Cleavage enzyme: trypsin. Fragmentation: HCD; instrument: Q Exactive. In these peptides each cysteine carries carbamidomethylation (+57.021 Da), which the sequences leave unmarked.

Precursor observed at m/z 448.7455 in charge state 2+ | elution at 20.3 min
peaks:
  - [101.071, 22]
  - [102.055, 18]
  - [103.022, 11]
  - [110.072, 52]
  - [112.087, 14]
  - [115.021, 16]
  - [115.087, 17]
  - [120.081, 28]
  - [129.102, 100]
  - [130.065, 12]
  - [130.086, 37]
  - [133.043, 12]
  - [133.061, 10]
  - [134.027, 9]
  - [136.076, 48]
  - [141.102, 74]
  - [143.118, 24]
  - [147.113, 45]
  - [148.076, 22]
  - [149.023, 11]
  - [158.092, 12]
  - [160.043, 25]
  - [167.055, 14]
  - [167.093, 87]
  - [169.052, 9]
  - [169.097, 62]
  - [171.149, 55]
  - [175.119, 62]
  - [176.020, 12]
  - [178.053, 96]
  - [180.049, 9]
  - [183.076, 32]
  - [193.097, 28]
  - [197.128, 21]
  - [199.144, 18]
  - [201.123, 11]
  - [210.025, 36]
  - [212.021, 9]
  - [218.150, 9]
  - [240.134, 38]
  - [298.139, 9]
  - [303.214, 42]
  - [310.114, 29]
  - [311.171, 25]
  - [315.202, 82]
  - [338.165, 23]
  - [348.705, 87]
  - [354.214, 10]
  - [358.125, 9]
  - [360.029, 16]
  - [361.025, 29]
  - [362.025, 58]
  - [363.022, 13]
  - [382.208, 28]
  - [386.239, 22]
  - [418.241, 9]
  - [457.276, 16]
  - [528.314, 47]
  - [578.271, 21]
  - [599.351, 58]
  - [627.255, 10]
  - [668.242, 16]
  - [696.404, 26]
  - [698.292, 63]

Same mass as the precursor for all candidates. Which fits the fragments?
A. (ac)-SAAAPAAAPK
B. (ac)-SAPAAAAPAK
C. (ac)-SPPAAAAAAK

(ac)-SAPAAAAPAK (B). Match counts for b and y ions: 6 for A, 10 for B and 2 for C.

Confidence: confident, 99%
Ions assigned:
y1	147.113
y2	218.150
y3	315.202
y4	386.239
y5	457.276
y6	528.314
y7	599.351
y8	696.404
y8^2	348.705
b3	298.139
y1-H2O	129.102
y1-NH3	130.086
y2-NH3	201.123
b2-H2O	183.076
a1	102.055
internal APA	240.134
internal APAA	311.171
internal PAAAA	382.208